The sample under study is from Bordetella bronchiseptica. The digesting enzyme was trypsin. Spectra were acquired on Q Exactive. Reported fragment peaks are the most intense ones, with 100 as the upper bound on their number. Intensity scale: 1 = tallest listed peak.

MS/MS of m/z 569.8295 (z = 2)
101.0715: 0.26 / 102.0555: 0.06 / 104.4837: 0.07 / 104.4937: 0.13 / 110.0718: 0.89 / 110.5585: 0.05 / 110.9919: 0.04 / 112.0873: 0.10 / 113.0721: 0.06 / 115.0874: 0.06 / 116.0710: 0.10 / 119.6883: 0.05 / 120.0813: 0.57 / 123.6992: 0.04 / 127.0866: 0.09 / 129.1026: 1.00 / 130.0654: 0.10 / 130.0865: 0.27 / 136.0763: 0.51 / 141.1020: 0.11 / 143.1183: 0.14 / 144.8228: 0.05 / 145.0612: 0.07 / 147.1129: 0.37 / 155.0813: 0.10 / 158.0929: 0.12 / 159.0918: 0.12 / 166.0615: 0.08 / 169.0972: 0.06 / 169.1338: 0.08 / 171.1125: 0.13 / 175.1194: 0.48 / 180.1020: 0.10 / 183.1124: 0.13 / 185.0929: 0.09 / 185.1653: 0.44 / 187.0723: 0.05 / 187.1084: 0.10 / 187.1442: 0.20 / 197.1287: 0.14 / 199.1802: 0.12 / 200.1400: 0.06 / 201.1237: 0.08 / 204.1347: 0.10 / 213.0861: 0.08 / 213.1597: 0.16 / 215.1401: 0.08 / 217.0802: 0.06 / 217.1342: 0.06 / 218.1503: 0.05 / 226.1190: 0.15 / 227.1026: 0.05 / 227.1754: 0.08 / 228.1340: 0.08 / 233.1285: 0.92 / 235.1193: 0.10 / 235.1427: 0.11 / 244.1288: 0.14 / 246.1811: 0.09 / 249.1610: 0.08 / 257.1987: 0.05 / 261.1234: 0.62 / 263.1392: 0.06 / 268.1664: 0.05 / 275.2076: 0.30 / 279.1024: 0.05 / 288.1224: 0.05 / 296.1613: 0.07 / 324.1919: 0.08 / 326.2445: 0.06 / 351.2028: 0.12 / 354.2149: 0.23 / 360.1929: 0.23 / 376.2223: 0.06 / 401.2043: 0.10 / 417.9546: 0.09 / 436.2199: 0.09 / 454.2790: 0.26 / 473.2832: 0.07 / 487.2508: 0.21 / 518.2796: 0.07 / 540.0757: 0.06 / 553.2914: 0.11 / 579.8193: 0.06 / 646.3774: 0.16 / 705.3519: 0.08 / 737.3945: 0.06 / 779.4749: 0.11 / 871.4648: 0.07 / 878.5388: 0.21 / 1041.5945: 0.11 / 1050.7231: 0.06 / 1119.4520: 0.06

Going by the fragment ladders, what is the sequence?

Since the precursor at m/z 569.8295 has charge 2+, its neutral mass is 1137.644 Da.

y ions, from the C-terminus, starting at water plus a proton (19.018):
y1 147.1129: +128.0951 = K
y2 275.2076: +128.0947 = K
y4 553.2914: +278.0838 = a mass that would fit D + Y, or M + M(+15.99)
y6 779.4749: +226.1835 = a mass that would fit L/I + L/I
y7 878.5388: +99.0639 = V
y8 1041.5945: +163.0557 = Y
Beyond the last y ion, up to the whole peptide (MH+): 97.06 = P

b series, read from the N-terminus, starting from a proton (1.007):
b2 261.1234: +260.1161 = a mass that would fit L/I + M(+15.99), or P + Y
b3 360.1929: +99.0695 = V
b4 473.2832: +113.0903 = L/I

b 473.2832 plus y 553.2914 differs from the neutral mass plus two protons by 113.08 = L/I

Reading, N- to C-terminus: PYVLL<278.0838>KK (unresolved stretches are given as masses). L stands for leucine or isoleucine, which have the same mass.

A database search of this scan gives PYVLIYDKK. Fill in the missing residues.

278.0838 = YD (calculated 278.090)
Peptide mass: 1137.643 Da (calculated).

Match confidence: 99%
What each peak is: 129.10 (y1-H2O), 130.09 (y1-NH3), 136.08 (imm Y), 147.11 (y1), 233.13 (a2), 257.20 (y2-H2O), 261.12 (b2), 275.21 (y2), 326.24 (internal VLI), 360.19 (b3), 376.22 (internal YVL), 473.28 (b4), 553.29 (y4), 779.47 (y6), 878.54 (y7), 1041.59 (y8)